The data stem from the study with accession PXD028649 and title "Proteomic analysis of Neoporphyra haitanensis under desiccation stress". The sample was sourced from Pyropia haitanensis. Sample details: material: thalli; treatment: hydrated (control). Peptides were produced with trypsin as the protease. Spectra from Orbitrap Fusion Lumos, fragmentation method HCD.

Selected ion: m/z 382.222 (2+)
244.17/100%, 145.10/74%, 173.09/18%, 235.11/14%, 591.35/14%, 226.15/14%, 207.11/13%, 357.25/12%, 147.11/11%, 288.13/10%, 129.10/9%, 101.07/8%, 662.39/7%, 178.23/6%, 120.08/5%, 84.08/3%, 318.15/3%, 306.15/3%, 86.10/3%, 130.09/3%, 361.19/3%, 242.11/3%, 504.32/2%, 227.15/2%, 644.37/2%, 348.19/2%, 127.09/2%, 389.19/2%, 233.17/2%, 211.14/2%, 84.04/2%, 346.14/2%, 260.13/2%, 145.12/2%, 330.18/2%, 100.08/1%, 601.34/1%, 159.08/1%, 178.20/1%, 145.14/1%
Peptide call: TASFLPK
How sure: very high
Modifications: none | Elemental formula: C36H58N8O10 | Backbone bonds with an ion: 6 of 6 | Residues whose order the peaks leave open: none
Assigned peaks:
244.17/100% y2, 145.10/74% a2, 173.09/18% b2, 235.11/14% int SF, 591.35/14% y5, 226.15/14% y2-H2O, 207.11/13% int SF-CO, 357.25/12% y3, 147.11/11% y1, 288.13/10% int ASF-H2O, 129.10/9% y1-H2O, 101.07/8% ?, 662.39/7% y6, 178.23/6% ?, 120.08/5% Imm-F, 84.08/3% Imm-K-NH3, 318.15/3% ?, 306.15/3% int ASF, 86.10/3% Imm-L/I, 130.09/3% y1-NH3, 361.19/3% ?, 242.11/3% b3-H2O, 504.32/2% y4, 227.15/2% ?, 644.37/2% y6-H2O, 348.19/2% ?, 127.09/2% ?, 389.19/2% b4-H2O, 233.17/2% ?, 211.14/2% int LP, 84.04/2% ?, 346.14/2% ?, 260.13/2% b3, 145.12/2% ?, 330.18/2% ?, 100.08/1% ?, 601.34/1% ?, 159.08/1% int AS, 178.20/1% ?, 145.14/1% ?